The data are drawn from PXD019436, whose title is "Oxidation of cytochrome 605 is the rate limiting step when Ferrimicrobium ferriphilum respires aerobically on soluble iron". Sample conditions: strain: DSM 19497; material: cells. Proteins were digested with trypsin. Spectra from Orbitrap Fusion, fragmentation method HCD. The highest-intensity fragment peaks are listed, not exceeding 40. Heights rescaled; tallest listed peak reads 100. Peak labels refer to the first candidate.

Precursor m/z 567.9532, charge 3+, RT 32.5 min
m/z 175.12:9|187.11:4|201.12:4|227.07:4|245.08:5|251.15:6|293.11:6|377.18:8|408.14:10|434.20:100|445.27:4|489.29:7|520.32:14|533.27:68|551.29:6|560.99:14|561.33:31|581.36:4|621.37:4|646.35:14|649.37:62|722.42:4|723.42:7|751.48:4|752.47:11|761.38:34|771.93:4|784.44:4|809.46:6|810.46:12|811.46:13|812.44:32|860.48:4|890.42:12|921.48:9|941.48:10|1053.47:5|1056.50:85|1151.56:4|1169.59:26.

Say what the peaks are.
175.12 (y1) | 227.07 (ED-18 internal) | 245.08 (ED internal) | 251.15 (b2) | 293.11 (EY internal) | 377.18 (y3) | 408.14 (YED internal) | 434.20 (y4) | 520.32 (b5) | 533.27 (y5) | 621.37 (a6) | 646.35 (y6) | 649.37 (b6) | 761.38 (y7) | 812.44 (b7) | 890.42 (y8) | 941.48 (b8) | 1056.50 (b9) | 1169.59 (b10)

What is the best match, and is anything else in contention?
HLVGLEYEDLVGSDR, 99%